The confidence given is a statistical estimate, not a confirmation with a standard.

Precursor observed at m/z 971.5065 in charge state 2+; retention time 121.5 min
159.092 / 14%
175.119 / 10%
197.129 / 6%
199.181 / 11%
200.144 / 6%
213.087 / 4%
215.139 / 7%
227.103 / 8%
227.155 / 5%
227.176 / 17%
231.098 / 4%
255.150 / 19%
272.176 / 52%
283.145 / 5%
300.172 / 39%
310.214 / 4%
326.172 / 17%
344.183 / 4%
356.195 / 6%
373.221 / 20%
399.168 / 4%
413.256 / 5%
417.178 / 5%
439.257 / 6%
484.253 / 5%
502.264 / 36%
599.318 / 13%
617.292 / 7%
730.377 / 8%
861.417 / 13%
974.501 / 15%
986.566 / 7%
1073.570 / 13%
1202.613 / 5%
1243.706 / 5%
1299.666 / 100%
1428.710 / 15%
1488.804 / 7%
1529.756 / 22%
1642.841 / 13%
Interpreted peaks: 175.119 = y1 +R, 373.221 = y3 +PT, 502.264 = y4 +E, 617.292 = y5 +D, 730.377 = y6 +L, 861.417 = y7 +M, 974.501 = y8 +L, 1073.570 = y9 +V, 1202.613 = y10 +E, 1299.666 = y11 +P, 1428.710 = y12 +E, 1529.756 = y13 +T, 1642.841 = y14 +L, 300.172 = b2 +WL, 413.256 = b3 +L, 356.195 = y3-17, 484.253 = y4-18, 272.176 = a2, 197.129 = LT-18 internal, 199.181 = LL-28 internal, 213.087 = TE-18 internal, 215.139 = LT internal, 227.103 = EP internal, 227.176 = LL internal, 231.098 = TE internal, 326.172 = PEV internal, 344.183 = LTE internal, 439.257 = PEVL internal, 159.092 = imm W
Call: WLLTEPEVLMLDEPTR
Confidence: confident, 99%
PTMs: none
Theoretical neutral mass: 1940.9918 Da
Precursor mass error: +3.4 ppm
Bonds covered: 13 of 15
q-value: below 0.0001
Protein match: Galactose/methyl galactoside import ATP-binding protein MglA (mglA, Q8REE1)
Organism: Fusobacterium nucleatum
Precursor neutral mass: 1940.998 Da

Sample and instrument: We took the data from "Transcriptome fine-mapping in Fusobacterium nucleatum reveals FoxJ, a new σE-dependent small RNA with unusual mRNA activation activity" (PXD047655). This one is from Fusobacterium nucleatum subsp. nucleatum ATCC 23726. Experimental condition: strain: ATCC 23726; material: cells; genome: NZ_CP028109.1. Digestion enzyme: trypsin. For these measurements the instrument was Orbitrap Fusion and fragmentation was done by HCD.